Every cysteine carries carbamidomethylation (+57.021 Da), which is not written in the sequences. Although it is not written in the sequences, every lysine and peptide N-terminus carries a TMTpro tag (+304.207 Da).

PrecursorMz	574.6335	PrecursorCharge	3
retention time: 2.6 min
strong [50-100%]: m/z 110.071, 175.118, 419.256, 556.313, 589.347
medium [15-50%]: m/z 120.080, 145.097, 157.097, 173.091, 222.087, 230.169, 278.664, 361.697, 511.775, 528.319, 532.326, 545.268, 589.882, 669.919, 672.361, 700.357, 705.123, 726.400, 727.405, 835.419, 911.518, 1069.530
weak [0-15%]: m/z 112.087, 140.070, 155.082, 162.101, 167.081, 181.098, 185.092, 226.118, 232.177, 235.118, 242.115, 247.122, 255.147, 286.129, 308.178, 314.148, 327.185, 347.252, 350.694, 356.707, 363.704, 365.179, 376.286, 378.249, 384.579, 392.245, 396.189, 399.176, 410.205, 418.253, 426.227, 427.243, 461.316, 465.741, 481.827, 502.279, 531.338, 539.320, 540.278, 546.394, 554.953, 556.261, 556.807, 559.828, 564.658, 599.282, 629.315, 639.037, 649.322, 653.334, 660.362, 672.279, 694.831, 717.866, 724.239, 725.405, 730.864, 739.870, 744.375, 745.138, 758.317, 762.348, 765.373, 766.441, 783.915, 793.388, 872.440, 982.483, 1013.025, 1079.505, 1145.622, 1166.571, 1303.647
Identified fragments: [(175.12, "y1 +R"), (426.23, "y3 +NH"), (672.36, "y5 +VF"), (835.42, "y6 +Y"), (982.48, "y7 +F"), (1069.53, "y8 +S"), (1166.57, "y9 +P"), (1303.65, "y10 +H"), (419.26, "b1 +N"), (556.31, "b2 +H"), (278.66, "b2(2+)"), (327.19, "b3(2+) +P"), (556.26, "y4-17"), (361.70, "b4-18(2+)"), (765.37, "b10-18(2+)"), (528.32, "a2"), (399.18, "int(FNH)"), (410.21, "int(FYV)"), (110.07, "immonium H"), (112.09, "immonium R-17"), (120.08, "immonium F")]
Sequence: NHPSFYVFNHR
ID confidence: firm, 99%
Next best: none
PTMs: only the fixed ones
Molecular formula: C74[13C]7H113N21[15N]2O19
Intensity explained: 39%
Backbone bonds with an ion: 8 of 10
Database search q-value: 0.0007
Protein: ER membrane protein complex subunit 5 (MMGT1, Q8N4V1)
Residues: 86-96
Protein's organism: Homo sapiens
Observed mass: 1720.879 Da

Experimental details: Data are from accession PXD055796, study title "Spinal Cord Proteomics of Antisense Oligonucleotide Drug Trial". The sample derives from Homo sapiens. The sample: run type: fraction series; material: spinal cord tissue; extract: high-pH reversed-phase peptide fraction; fraction: 06. The digesting enzyme was trypsin. The instrument in this experiment was Orbitrap Astral; ions were fragmented by HCD.